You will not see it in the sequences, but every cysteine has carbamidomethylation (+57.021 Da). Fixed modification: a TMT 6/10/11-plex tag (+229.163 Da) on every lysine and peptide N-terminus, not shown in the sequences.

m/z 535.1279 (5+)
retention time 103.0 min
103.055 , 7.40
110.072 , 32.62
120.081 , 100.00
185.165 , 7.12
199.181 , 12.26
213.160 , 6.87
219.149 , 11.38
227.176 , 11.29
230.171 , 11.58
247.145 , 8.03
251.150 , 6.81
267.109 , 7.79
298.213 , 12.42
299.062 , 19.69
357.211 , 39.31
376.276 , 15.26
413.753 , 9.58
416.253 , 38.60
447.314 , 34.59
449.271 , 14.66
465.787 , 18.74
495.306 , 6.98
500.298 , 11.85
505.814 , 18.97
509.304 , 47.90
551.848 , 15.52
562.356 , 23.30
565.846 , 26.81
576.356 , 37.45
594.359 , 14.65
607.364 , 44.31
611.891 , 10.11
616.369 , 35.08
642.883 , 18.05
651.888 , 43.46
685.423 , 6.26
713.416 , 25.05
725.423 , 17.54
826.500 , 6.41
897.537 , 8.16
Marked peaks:
376.276  y1
447.314  y2
576.356  y3
713.416  y4
357.211  y4(2+)
826.500  y5
413.753  y5(2+)
897.537  y6
449.271  y6(2+)
505.814  y7(2+)
562.356  y8(2+)
611.891  y9(2+)
685.423  y10(2+)
416.253  b3(2+)
465.787  b4(2+)
509.304  b5(2+)
565.846  b6(2+)
616.369  b7(2+)
651.888  b8(2+)
725.423  b9(2+)
500.298  b5-18(2+)
607.364  b7-18(2+)
642.883  b8-18(2+)
185.165  int(VL-28)
199.181  int(LI-28)
213.160  int(VL)
219.149  int(FV-28)
227.176  int(LI)
247.145  int(FV)
251.150  int(LH)
267.109  int(HE)
298.213  int(LIA)
110.072  imm(H)
120.081  imm(F)
230.171  intact tag
Call: EKDVSLTAFVLIALHEAK
Assignment confidence: 0.99
PTMs: only the fixed ones
Mass error: +3.8 ppm
Matched intensity: 92%
Measured neutral mass: 2670.603 Da
Order not fixed by the main ion series: E1-D3

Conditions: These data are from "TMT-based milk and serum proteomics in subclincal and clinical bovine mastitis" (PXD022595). The sample is from Bos taurus. Recorded for this sample: material: serum. Enzymatic digestion was performed using trypsin. Instrument used: Q Exactive.